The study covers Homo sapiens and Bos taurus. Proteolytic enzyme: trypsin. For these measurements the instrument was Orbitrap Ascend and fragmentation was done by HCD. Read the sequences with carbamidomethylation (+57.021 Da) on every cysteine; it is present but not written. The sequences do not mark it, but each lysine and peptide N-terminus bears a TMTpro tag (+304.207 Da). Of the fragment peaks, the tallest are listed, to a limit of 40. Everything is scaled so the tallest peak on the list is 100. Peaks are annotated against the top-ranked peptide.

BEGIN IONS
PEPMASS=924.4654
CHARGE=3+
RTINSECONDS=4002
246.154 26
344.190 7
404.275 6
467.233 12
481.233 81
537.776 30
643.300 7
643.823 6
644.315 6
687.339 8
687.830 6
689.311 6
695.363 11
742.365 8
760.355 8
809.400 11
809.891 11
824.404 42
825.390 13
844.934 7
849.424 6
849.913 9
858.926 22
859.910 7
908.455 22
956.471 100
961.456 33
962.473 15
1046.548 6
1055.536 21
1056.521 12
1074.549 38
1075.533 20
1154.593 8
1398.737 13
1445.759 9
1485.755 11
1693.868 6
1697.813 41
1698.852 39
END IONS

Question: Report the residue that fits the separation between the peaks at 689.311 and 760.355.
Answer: It works out to 71.044, which fits alanine (A) (residue mass 71.037).

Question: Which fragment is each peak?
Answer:
y2 +AR	246.15
y7	689.31
y8 +A	760.36
y10 +PV	956.47
y11 +V	1055.54
y14 +PFV	1398.74
y15 +S	1485.76
y17 +PD	1697.81
y17++	849.42
b3 +FNE	695.36
b4 +E	824.40
b5 +H	961.46
b5++	481.23
b6 +I	1074.55
b6++	537.78
b8++ +PD	643.82
b9++ +S	687.34
b11++ +PF	809.40
b12++ +V	858.93
b13++ +V	908.46
b6-H2O	1056.52
b7-NH3	1154.59
b12-H2O	1698.85
b12-H2O++	849.91
a6	1046.55
internal PDSPFV	643.30

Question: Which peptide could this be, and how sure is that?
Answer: FNEEHIPDSPFVVPVASPSGDAR [0.99]

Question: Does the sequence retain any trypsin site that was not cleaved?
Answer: It has none.

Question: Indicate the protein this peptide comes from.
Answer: Filamin-A (FLNA, P21333, Homo sapiens), residues 2311 to 2333; number of other genes with the same peptide: 3.

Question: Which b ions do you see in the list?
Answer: b3, b4, b5, b6, b8, b9, b11, b12 and b13.

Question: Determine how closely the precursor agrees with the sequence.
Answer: m/z calculated: 924.4702. Resulting error: -5.2 ppm.